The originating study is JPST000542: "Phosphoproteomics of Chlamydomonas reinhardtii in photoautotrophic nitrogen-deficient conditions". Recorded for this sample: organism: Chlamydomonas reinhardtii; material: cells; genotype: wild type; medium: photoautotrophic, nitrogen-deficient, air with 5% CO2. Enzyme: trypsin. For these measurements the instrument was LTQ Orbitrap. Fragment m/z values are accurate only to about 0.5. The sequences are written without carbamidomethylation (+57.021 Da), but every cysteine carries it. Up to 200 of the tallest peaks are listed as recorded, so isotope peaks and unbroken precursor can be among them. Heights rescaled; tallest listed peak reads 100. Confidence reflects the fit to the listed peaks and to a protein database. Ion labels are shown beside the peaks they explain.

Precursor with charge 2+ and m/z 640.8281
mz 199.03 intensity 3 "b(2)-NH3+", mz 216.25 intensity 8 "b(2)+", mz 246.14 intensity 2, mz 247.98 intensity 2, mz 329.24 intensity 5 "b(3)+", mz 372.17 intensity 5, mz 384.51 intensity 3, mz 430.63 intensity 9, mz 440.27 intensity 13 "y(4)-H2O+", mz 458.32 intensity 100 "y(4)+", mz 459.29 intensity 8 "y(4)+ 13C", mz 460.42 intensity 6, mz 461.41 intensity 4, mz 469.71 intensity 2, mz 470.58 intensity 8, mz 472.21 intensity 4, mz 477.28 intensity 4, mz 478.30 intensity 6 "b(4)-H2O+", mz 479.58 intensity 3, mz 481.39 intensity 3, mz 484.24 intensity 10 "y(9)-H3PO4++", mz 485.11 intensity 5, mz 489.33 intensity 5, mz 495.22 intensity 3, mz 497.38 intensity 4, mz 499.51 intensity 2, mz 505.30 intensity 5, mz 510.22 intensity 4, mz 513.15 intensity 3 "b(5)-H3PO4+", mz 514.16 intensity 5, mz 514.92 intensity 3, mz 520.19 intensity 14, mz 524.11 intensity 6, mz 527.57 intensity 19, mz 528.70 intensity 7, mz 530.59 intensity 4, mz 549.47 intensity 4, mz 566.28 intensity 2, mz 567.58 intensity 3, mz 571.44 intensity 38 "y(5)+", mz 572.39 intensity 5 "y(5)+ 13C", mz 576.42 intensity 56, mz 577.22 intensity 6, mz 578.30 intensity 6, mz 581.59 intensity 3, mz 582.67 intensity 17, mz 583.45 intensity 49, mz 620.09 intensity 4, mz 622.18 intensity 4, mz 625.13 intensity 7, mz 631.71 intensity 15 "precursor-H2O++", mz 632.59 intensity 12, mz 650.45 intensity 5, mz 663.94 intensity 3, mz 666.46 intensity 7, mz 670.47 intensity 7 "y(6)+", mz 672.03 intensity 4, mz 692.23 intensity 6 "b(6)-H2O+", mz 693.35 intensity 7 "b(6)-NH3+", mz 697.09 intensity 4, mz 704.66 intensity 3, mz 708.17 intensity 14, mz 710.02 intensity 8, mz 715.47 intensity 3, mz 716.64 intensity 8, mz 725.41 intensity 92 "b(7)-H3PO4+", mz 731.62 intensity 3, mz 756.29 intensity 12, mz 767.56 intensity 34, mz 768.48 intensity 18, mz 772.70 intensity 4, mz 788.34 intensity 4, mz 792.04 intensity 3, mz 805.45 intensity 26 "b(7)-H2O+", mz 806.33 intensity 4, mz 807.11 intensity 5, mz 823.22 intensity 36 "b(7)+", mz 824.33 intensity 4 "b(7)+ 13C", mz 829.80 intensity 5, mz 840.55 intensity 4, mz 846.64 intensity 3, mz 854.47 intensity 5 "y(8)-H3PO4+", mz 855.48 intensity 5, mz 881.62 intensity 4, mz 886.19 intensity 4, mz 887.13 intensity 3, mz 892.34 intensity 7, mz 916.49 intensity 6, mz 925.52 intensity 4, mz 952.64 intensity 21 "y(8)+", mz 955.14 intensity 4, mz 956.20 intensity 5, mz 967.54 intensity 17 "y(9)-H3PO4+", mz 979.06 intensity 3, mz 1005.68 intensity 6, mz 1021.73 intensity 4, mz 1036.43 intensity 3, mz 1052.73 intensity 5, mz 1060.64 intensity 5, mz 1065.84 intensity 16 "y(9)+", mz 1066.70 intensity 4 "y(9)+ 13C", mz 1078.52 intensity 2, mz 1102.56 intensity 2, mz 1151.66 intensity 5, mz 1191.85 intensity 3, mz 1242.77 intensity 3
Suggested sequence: TNLS[+79.9663]DVLPTLK
Certainty: 99%
Modifications: phosphorylation on S4; Calculated monoisotopic mass: 1279.6425 Da; Precursor mass error: -0.7 ppm; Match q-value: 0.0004; Order not fixed by the main ion series: T1-N2, S4-D5, P8-K11